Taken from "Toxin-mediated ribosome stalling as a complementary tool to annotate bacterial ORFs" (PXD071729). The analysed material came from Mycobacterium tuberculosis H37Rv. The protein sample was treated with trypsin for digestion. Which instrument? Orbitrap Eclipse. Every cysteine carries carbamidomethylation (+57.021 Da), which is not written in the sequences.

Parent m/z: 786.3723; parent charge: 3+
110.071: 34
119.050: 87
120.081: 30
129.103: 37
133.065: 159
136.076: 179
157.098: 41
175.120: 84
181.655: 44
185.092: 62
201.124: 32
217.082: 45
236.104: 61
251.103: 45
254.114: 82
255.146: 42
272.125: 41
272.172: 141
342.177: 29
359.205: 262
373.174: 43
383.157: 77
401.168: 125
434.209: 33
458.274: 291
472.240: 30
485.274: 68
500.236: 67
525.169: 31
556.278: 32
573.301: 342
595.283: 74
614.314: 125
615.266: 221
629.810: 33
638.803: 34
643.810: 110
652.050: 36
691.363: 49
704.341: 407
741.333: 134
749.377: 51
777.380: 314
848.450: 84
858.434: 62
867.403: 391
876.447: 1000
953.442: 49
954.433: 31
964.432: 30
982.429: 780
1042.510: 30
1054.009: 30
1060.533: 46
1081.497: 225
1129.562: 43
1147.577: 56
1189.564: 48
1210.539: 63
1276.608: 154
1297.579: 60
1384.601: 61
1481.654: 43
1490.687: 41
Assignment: KAGEVEYVPSSEVDYMDVSPR
Estimated confidence: 0.99
Modified residues: none; Calculated monoisotopic mass: 2356.0893 Da; Precursor error: +2.4 ppm; Explained intensity: 85%; Backbone bonds with an ion: 16 of 20; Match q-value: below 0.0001; Neutral mass: 2356.095 Da
Fragment ions: 175.120 = y1; 272.172 = y2; 359.205 = y3; 458.274 = y4; 573.301 = y5; 704.341 = y6; 867.403 = y7; 434.209 = y7(2+); 982.429 = y8; 1081.497 = y9; 1210.539 = y10; 1297.579 = y11; 1384.601 = y12; 1481.654 = y13; 741.333 = y13(2+); 485.274 = b5; 614.314 = b6; 777.380 = b7; 876.447 = b8; 1060.533 = b10; 1147.577 = b11; 1276.608 = b12; 638.803 = b12(2+); 1490.687 = b14; 255.146 = y2-NH3; 342.177 = y3-NH3; 556.278 = y5-NH3; 964.432 = y8-H2O; 120.081 = b3-H2O(2+); 185.092 = b4-NH3(2+); 858.434 = b8-H2O; 1042.510 = b10-H2O; 1129.562 = b11-H2O; 629.810 = b12-H2O(2+); 848.450 = a8; 217.082 = internal SE; 254.114 = internal PSS-H2O; 272.125 = internal PSS; 401.168 = internal PSSE; 500.236 = internal PSSEV; 525.169 = internal DYMD; 615.266 = internal PSSEVD; 136.076 = imm(Y)